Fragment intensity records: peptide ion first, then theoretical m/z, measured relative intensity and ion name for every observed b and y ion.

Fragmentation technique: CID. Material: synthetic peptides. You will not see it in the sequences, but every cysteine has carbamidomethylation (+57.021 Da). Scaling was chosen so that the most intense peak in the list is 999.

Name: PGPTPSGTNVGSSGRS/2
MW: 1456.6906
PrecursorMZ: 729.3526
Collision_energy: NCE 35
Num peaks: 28
262.151 10 y2+
319.172 30 y3+
353.182 60 b4+
406.204 50 y4+
450.235 10 b5+
493.237 50 y5+
504.739 20 y11++
537.267 20 b6+
550.258 150 y6+
553.265 699 y12++
603.789 20 y13++
649.326 140 y7+
652.315 370 y14++
676.831 70 b15++
680.826 500 y15++
695.336 30 b8+
763.369 40 y8+
809.379 20 b9+
864.417 20 y9+
908.447 30 b10+
921.438 100 y10+
965.469 10 b11+
1008.470 70 y11+
1052.501 20 b12+
1105.523 999 y12+
1206.571 40 y13+
1303.624 10 y14+
1360.645 20 y15+

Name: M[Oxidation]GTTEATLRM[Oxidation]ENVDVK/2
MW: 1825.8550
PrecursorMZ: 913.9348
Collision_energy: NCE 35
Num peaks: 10
684.300 91 b12++
733.834 182 b13++
761.383 182 y13++
791.348 454 b14++
821.371 182 b8+
840.882 182 b15++
850.398 999 y7+
1253.550 91 b11+
1466.661 182 b13+
1581.688 999 b14+

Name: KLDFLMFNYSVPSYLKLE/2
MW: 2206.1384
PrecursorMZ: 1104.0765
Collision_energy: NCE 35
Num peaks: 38
357.213 59 b3+
389.239 59 y3+
502.324 59 y4+
518.290 29 y9++
599.821 88 y10++
617.366 59 b5+
630.310 29 b10++
656.843 59 y11++
665.387 29 y5+
679.844 29 b11++
728.371 88 b12++
730.377 118 y12++
748.406 118 b6+
752.419 59 y6+
771.887 88 b13++
849.472 735 y7+
852.439 235 y14++
853.418 88 b14++
895.475 206 b7+
925.974 88 y15++
948.540 176 y8+
974.008 235 b16++
983.487 118 y16++
1009.518 118 b8+
1030.550 999 b17++
1035.572 147 y9+
1040.029 264 y17++
1172.581 118 b9+
1198.635 176 y10+
1259.613 88 b10+
1312.678 88 y11+
1358.681 705 b11+
1459.747 147 y12+
1590.787 147 y13+
1703.871 29 y14+
1705.829 59 b14+
1818.913 176 b15+
1850.940 118 y15+

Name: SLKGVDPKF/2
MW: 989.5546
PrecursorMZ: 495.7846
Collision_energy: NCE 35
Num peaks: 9
294.181 20 y2+
391.234 889 y3+
395.727 30 y7++
413.245 30 b8++
485.308 30 b5+
600.335 999 b6+
662.351 30 y6+
790.446 10 y7+
825.483 20 b8+

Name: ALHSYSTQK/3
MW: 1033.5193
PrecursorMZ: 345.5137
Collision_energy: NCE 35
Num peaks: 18
147.113 360 y1+
185.128 120 b2+
188.613 80 y3++
232.129 280 y4++
275.171 120 y2+
286.645 480 b5++
313.661 280 y5++
322.187 200 b3+
330.161 440 b6++
357.177 80 y6++
376.219 639 y3+
380.685 80 b7++
409.219 200 b4+
425.706 999 y7++
444.714 200 b8++
463.251 879 y4+
482.248 839 y8++
572.283 120 b5+

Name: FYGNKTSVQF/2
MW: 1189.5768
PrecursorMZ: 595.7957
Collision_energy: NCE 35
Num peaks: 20
294.145 210 y2+
311.139 290 b2+
368.160 30 b3+
393.213 40 y3+
440.730 40 y8++
449.227 30 b8++
480.245 30 y4+
482.203 130 b4+
513.256 999 b9++
522.261 90 y9++
581.293 90 y5+
610.298 120 b5+
709.388 80 y6+
711.346 70 b6+
798.378 70 b7+
823.431 60 y7+
880.452 909 y8+
897.446 609 b8+
1025.505 210 b9+
1043.516 20 y9+

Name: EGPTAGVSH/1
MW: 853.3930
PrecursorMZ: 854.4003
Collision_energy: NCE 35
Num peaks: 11
243.109 65 y2+
342.177 131 y3+
399.199 819 y4+
456.209 82 b5+
470.236 540 y5+
513.230 147 b6+
571.283 82 y6+
612.299 999 b7+
668.336 786 y7+
699.331 753 b8+
725.358 917 y8+

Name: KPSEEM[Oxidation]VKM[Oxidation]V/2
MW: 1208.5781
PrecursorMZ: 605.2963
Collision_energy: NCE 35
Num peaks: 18
226.155 170 b2+
265.122 360 y2+
393.217 150 y3+
442.230 50 b4+
473.239 90 b8++
492.285 50 y4+
492.722 20 y8++
541.249 709 y9++
546.757 350 b9++
571.272 100 b5+
639.320 60 y5+
718.308 60 b6+
768.363 40 y6+
817.376 340 b7+
897.406 40 y7+
945.471 999 b8+
984.438 190 y8+
1081.490 150 y9+

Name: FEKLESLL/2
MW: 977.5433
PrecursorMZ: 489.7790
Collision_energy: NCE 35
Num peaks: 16
245.186 180 y2+
277.118 300 b2+
324.174 10 b5++
332.218 120 y3+
367.690 70 b6++
405.213 60 b3+
416.245 20 y7++
424.232 579 b7++
461.261 130 y4+
518.297 70 b4+
574.345 60 y5+
647.340 320 b5+
702.440 739 y6+
734.372 250 b6+
831.482 70 y7+
847.456 999 b7+

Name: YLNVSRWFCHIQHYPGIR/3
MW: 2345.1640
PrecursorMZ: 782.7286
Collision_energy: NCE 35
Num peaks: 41
277.155 30 b2+
288.203 10 y2+
345.224 10 y3+
371.703 100 y6++
391.198 70 b3+
442.277 450 y4+
460.243 20 b7++
490.266 40 b4+
492.275 120 y8++
533.777 10 b8++
560.804 170 y9++
577.298 20 b5+
605.341 420 y5+
613.792 40 b9++
640.819 120 y10++
682.322 869 b10++
714.354 60 y11++
733.399 130 b6+
738.864 579 b11++
742.399 799 y6+
802.893 460 b12++
807.393 60 y12++
870.458 999 y7+
871.423 929 b13++
885.444 90 y13++
919.478 70 b7+
928.960 360 y14++
952.954 500 b14++
978.494 130 y15++
983.542 260 y8+
1029.991 70 b16++
1035.516 709 y16++
1066.547 180 b8+
1086.533 230 b17++
1092.058 60 y17++
1120.601 80 y9+
1226.578 230 b9+
1280.632 20 y10+
1363.636 190 b10+
1476.720 50 b11+
1604.779 30 b12+